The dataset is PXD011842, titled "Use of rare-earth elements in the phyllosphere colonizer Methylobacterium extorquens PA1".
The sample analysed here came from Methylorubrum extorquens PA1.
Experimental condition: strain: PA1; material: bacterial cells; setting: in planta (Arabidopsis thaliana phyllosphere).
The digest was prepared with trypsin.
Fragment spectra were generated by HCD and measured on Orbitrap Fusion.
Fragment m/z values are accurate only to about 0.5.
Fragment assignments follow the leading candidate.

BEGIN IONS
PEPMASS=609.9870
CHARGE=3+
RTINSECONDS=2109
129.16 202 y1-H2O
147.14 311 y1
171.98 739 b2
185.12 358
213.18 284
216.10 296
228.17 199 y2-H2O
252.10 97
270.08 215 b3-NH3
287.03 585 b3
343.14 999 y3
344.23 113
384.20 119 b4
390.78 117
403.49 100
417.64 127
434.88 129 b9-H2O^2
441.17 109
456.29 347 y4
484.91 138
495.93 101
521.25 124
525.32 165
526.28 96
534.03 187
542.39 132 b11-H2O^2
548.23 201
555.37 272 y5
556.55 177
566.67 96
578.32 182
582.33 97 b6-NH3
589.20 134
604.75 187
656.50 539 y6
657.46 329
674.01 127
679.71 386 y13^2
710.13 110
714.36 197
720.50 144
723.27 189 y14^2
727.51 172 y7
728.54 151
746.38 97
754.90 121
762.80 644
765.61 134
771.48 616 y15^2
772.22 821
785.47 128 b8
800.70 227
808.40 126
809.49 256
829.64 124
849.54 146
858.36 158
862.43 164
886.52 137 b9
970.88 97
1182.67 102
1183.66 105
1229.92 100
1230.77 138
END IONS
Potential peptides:
1) NGDPSKGETNTATVLPVK - 0.99
PTMs: none; Intensity explained: 45%; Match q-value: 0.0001; Precursor neutral mass: 1826.939 Da; Order taken from the database: N1-G2, K6-E8, N10-T11, P16-V17